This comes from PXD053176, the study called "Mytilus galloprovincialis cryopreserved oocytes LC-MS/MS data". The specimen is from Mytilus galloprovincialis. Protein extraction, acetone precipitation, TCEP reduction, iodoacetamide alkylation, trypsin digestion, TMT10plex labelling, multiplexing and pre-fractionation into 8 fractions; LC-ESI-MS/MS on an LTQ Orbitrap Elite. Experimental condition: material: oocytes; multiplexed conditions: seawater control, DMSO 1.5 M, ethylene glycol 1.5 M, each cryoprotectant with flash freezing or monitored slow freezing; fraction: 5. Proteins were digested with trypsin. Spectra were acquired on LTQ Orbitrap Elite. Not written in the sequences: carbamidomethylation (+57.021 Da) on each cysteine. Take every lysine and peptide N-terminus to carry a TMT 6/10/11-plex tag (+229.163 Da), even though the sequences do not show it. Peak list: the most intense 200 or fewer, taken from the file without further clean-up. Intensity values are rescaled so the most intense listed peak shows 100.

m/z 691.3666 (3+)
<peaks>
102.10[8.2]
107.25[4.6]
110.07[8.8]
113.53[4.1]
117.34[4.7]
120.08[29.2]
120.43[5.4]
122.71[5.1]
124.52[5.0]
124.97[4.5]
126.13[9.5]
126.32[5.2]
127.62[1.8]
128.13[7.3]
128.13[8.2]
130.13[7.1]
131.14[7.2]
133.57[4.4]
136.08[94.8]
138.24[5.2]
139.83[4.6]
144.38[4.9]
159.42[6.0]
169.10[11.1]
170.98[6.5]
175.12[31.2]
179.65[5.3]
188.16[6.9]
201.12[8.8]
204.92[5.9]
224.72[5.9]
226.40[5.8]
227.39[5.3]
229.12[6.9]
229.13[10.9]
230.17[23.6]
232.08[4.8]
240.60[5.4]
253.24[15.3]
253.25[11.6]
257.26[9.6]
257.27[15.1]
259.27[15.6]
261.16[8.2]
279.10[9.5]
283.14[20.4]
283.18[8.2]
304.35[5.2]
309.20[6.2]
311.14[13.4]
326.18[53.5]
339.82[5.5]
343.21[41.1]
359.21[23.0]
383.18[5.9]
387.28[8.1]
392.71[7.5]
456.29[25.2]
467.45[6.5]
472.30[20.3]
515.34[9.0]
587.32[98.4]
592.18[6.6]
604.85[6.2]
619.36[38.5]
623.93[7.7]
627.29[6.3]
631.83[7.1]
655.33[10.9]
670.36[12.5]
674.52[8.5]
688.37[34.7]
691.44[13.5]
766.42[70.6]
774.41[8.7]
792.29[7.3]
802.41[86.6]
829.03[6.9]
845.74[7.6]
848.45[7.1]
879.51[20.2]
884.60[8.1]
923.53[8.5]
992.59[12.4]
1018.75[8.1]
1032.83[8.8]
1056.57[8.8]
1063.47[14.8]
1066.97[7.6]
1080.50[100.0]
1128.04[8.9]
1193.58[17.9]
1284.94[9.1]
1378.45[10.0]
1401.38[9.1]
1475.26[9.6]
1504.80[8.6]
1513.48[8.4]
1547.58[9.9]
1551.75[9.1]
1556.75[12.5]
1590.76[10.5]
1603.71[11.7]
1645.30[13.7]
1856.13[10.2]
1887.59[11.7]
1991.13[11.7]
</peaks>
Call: ELDTNYDLLFYLPAR
P(correct): 0.99
From protein: Uncharacterized protein (MGAL_10B058600, A0A8B6F3H4); Neutral mass: 2071.078 Da
Fragment ions: 120.08 -> imm F, 126.13 -> reporter ion, 128.13 -> reporter ion, 128.13 -> reporter ion, 130.13 -> reporter ion, 131.14 -> reporter ion, 136.08 -> imm Y, 169.10 -> int. PA, 175.12 -> y1, 201.12 -> int. LD-CO, 229.12 -> int. LD, 229.13 -> y2-NH3, 230.17 -> intact tag, 261.16 -> int. LF, 279.10 -> int. YD, 283.14 -> int. FY-CO, 311.14 -> int. FY, 326.18 -> y3-NH3, 343.21 -> y3, 359.21 -> b1, 456.29 -> y4, 472.30 -> b2, 587.32 -> b3, 619.36 -> y5, 670.36 -> b4-H2O, 688.37 -> b4, 766.42 -> y6, 774.41 -> a5, 802.41 -> b5, 879.51 -> y7, 992.59 -> y8, 1063.47 -> b7-NH3, 1080.50 -> b7, 1193.58 -> b8